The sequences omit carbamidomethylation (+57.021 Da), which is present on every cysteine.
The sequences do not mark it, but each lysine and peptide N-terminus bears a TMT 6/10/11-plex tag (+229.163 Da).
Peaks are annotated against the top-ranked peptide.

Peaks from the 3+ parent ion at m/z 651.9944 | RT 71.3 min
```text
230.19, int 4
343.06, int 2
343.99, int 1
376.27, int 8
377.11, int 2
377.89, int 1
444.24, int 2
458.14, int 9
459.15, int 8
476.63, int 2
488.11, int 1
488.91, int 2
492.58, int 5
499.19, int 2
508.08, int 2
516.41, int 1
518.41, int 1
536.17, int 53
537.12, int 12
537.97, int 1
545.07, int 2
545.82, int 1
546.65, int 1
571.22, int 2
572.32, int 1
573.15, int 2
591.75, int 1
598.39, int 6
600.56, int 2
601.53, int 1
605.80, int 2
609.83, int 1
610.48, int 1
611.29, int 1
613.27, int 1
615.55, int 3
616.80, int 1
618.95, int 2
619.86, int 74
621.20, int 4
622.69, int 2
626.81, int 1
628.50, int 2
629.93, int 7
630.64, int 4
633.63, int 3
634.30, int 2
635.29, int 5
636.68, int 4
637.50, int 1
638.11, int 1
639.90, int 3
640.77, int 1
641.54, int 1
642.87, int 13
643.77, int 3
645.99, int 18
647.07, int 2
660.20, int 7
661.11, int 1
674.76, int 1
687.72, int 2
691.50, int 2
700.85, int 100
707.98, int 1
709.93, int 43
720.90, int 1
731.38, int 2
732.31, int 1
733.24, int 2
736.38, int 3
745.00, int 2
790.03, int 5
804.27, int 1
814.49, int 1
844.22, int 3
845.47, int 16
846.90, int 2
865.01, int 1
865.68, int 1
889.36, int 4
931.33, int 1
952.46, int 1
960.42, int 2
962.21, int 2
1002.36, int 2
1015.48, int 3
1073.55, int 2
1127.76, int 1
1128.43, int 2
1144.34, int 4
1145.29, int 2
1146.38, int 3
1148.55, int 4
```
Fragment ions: 376.27 (y1), 536.17 (y2), 635.29 (y3), 736.38 (y4), 889.36 (b6), 1002.36 (b7), 709.93 (b11++), 700.85 (b11-H2O++), 645.99 (precursor-H2O+++), 377.11 (y1 isotope), 537.12 (y2 isotope)
Match: EEPCGSLSETVCK
Confidence: 50%
Other candidates: EEPCGSISETVCK - 50%

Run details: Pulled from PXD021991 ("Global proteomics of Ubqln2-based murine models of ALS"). The study's record names Homo sapiens and Mus musculus. The digest was prepared with trypsin. The fragments were produced by CID. Low-resolution MS/MS; allow 0.5 m/z on fragment masses.